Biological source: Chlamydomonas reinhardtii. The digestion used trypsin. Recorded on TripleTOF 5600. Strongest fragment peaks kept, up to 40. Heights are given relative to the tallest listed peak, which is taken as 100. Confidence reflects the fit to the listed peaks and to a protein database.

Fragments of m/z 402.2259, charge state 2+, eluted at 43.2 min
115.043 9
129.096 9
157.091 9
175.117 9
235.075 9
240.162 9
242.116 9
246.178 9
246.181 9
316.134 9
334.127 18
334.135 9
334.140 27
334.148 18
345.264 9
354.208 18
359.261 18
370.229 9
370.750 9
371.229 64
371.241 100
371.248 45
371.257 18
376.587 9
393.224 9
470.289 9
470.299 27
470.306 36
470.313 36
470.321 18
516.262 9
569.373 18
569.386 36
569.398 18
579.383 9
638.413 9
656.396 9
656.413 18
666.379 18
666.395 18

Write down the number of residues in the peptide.
Residues: 7.

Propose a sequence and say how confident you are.
M[Oxidation]SVVPVR
Est. probability: 99%

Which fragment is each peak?
175.117 = y1, 235.075 = b2, 316.134 = b3-H2O, 334.140 = b3, 354.208 = y3-NH3, 371.241 = y3, 393.224 = prec-H2O++, 470.306 = y4, 569.373 = y5, 656.413 = y6